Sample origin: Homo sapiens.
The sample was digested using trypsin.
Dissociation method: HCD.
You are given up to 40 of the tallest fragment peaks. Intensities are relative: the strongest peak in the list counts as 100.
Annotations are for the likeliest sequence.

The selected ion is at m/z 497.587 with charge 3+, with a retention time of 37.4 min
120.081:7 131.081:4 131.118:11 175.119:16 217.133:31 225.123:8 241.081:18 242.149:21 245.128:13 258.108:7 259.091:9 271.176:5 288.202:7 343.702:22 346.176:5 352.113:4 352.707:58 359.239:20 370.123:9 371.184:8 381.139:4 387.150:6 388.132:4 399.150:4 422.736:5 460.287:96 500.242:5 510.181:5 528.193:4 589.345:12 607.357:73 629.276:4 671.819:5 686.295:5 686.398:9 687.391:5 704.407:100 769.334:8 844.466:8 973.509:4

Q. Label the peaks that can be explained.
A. y1+ (175.119), y2+ (288.202), y3+ (359.239), y4+ (460.287), y5+ (607.357), y6+ (704.407), y6++ (352.707), b2+ (242.149), b5+ (629.276), b6+ (686.295), y2-NH3+ (271.176), y5-H2O+ (589.345), y6-H2O+ (686.398), y6-H2O++ (343.702), y8-H2O+ (844.466), y8-H2O++ (422.736), y9-H2O+ (973.509), b2-NH3+ (225.123), b7-H2O+ (769.334), int. PF-CO (217.133), int. EE-H2O (241.081), int. PF (245.128), int. QE (258.108), int. EE (259.091), int. TPF (346.176), int. EEE-H2O (370.123), int. QEE (387.150), int. EEE (388.132), imm F (120.081)

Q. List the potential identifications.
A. {"LQEEEGTPFTAIR": "99%"}

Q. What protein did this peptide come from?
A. Cyclin-dependent kinase 14 (CDK14, O94921), residues 168 to 180.

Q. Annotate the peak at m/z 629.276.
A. m/z: 629.276 | Ion: b5+ | Description: the first 5 residues (LQEEE), charge 1+

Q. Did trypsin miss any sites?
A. It has none.

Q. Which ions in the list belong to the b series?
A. b2, b5 and b6.